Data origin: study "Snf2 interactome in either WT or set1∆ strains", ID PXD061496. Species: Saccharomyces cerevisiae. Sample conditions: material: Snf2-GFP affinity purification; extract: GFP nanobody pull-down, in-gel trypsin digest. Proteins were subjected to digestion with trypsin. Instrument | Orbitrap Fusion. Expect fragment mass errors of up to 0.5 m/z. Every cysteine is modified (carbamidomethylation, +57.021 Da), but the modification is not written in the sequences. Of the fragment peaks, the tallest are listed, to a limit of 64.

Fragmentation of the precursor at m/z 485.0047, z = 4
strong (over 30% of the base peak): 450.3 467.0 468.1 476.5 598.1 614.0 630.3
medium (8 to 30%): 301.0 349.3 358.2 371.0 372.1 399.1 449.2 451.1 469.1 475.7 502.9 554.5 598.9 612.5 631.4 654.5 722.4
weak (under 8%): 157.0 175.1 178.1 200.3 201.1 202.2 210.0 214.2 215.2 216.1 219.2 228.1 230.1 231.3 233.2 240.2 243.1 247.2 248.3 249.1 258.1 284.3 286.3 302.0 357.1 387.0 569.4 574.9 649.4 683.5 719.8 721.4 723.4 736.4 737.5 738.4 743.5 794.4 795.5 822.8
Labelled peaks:
m/z 736.4: y6
m/z 554.5: y9++
m/z 598.1: y10++
m/z 399.1: y10+++
m/z 654.5: y11++
m/z 216.1: b2
m/z 372.1: b3
m/z 630.3: b5
m/z 743.5: b6
m/z 631.4: b5 13C
Candidate sequences:
- SQK[Formyl]EEISDQKPIEHIK, 0.20
- [Formyl]-SQKEEISDQKPIEHIK, 0.15
The site of the modification is ambiguous.
Precursor neutral mass: 1935.990 Da